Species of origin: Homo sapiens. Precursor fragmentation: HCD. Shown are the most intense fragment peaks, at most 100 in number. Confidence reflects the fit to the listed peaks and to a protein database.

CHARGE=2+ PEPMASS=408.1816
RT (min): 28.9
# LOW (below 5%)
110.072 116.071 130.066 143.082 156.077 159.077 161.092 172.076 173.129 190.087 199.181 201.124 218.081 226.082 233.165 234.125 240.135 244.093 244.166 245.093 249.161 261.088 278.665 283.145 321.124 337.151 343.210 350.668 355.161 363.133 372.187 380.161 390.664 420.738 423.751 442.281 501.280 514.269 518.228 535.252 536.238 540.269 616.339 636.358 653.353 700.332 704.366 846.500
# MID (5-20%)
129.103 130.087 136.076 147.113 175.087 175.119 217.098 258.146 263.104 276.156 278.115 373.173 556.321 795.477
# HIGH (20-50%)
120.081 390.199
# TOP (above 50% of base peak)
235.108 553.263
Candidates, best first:
1. DFYNEK 0.99
Molecular formula: C37H50N8O13; Calculated monoisotopic mass: 814.3497 Da; Mass error: -1.3 ppm; Explained intensity: 69%; Measured neutral mass: 814.349 Da
Annotation: y1 +K 147.113 | y2 +E 276.156 | y3 +N 390.199 | y4 +Y 553.263 | y5 +F 700.332 | y5^2+ 350.668 | b2 +DF 263.104 | y1-H2O 129.103 | y1-NH3 130.087 | y2-H2O 258.146 | y3-H2O 372.187 | y3-NH3 373.173 | y4-H2O 535.252 | y4-NH3 536.238 | b2-H2O 245.093 | a2 235.108 | int NE-H2O 226.082 | int NE 244.093 | int YN 278.115 | imm. F 120.081 | imm. Y 136.076